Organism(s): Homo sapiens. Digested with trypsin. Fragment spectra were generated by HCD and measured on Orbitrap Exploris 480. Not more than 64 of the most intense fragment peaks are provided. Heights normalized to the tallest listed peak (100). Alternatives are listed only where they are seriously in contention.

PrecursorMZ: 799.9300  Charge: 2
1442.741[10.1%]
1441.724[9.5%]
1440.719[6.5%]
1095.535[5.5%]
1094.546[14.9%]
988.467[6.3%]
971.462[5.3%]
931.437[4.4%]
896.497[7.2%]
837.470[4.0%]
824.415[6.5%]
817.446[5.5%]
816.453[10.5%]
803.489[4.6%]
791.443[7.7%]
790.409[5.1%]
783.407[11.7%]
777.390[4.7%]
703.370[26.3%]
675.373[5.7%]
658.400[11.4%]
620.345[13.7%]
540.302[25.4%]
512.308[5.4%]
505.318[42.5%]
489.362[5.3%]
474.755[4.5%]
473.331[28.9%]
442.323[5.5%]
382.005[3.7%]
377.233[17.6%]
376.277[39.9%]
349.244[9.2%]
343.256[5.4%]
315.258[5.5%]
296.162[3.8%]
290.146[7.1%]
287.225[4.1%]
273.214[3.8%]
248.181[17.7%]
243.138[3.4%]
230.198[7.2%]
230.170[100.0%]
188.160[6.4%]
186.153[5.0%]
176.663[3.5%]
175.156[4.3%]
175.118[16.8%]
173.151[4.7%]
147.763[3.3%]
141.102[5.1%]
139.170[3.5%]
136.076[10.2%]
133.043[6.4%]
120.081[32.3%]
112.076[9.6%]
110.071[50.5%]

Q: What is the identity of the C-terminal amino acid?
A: Lysine [K].

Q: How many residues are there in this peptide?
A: Length: 8 residues.

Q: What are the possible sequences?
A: [TMT6plex]-FYYIYN[Deamidated]EK[TMT6plex]
Match confidence: 0.99

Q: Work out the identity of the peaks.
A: 120.081 -> immonium F, 136.076 -> immonium Y, 230.170 -> whole tag, 349.244 -> a1, 376.277 -> y1, 377.233 -> b1, 505.318 -> y2, 512.308 -> a2, 540.302 -> b2, 620.345 -> y3, 675.373 -> a3, 703.370 -> b3, 783.407 -> y4, 816.453 -> b4, 896.497 -> y5, 1094.546 -> b6

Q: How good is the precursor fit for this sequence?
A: Calculated m/z 799.9290 implies an error of +1.3 ppm.

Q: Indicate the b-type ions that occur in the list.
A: b1, b2, b3, b4 and b6.